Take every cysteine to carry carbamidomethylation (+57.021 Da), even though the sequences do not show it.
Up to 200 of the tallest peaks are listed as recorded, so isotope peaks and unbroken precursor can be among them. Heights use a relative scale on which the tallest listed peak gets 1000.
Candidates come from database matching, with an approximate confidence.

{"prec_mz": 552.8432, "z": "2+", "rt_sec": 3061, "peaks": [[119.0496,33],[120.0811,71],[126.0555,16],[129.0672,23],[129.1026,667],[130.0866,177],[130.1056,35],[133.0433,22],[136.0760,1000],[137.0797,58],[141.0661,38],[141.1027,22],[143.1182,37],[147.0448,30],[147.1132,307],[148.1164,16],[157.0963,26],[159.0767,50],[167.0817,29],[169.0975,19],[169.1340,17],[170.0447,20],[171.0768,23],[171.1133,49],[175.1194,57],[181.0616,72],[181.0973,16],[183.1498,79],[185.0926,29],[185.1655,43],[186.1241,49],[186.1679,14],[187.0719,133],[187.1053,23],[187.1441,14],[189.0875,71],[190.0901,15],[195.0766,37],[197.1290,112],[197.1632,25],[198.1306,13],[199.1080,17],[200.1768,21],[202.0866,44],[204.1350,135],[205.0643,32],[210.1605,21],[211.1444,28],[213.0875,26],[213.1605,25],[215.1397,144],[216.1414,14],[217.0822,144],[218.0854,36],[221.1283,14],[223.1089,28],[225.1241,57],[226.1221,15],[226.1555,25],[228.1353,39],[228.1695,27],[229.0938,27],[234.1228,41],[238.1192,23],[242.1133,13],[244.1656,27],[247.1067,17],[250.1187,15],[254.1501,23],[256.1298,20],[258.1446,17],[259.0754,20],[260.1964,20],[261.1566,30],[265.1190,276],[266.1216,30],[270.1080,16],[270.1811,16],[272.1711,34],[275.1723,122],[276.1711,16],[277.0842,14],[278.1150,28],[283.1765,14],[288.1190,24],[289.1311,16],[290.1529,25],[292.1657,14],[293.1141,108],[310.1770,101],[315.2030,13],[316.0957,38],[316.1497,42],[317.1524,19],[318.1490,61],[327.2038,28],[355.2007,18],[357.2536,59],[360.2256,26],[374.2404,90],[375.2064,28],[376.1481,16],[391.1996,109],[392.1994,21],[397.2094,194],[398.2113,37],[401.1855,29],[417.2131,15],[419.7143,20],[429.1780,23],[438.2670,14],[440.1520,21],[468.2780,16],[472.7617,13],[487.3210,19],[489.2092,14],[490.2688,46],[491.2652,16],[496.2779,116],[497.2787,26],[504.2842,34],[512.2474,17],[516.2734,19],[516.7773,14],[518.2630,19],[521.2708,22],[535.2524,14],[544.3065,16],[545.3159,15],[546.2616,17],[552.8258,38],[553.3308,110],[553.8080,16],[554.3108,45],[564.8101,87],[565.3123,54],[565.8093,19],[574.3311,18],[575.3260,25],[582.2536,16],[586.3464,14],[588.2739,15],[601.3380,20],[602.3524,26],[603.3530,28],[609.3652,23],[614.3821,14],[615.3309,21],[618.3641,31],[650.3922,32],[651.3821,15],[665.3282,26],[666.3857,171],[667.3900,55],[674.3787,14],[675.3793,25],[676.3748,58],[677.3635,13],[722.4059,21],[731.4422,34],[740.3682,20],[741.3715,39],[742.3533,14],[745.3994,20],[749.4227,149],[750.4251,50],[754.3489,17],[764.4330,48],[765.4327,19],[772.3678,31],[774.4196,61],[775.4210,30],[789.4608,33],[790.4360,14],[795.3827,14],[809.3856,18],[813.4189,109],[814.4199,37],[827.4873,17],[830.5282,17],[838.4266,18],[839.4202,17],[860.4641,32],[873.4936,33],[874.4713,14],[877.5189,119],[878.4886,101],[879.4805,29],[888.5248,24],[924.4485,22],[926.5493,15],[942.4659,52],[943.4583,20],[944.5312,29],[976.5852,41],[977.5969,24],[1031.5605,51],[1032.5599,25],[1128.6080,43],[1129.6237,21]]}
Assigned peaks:
y(1) +K: 147.11
y(2) +G: 204.14
y(3) +A: 275.17
y(4) +V: 374.24
y(5) +I: 487.32
y(5)^2+: 244.17
y(6) +Y: 650.39
y(7) +N: 764.43
y(8) +L: 877.52
y(9) +V: 976.59
b(2) +KV: 228.17
b(5) +LNY: 618.36
b(6) +I: 731.44
y(1)-H2O: 129.10
y(1)-NH3: 130.09
y(2)-H2O: 186.12
y(2)-NH3: 187.11
y(3)-NH3: 258.14
b(2)-H2O: 210.16
b(2)-NH3: 211.14
b(4)-NH3: 438.27
b(5)-NH3: 601.34
a(2): 200.18
int VAG: 228.14
int VLN: 327.20
int LNY: 391.20
int VLNY: 490.27
int LNYI: 504.28
Y immonium: 136.08
y(1)-H2O isotope: 130.11
Y immonium isotope: 137.08
y(1) isotope: 148.12
int LNY isotope: 392.20
y(7) isotope: 765.43
y(9) isotope: 977.60
Best candidate: KVLNYIVAGK (prob. 0.99)
PTMs: none
Molecular formula: C52H89N13O13
Share of listed intensity explained: 37%
Bonds covered: 9 of 9
Protein: Mitochondrial aldehyde dehydrogenase (692889, Q2F5Y9)
Location: 339-348
Species: Bombyx mori
Probably co-isolated: ELGETPSAVCKEPLK, charge 3, m/z 553.29; its peaks: y(2) 260.20, y(3) 357.25, y(6) 774.42, y(7) 873.49, y(8) 944.53, y(9) 1031.56, y(10) 1128.61

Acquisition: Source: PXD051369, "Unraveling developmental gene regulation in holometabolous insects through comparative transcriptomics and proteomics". The sample was obtained from Bombyx mori. The sample: material: whole animal; time: pupa, day 3 post-pupation; stage: pupa. Protease: trypsin. Precursors were fragmented using HCD; instrument: Orbitrap Exploris 480.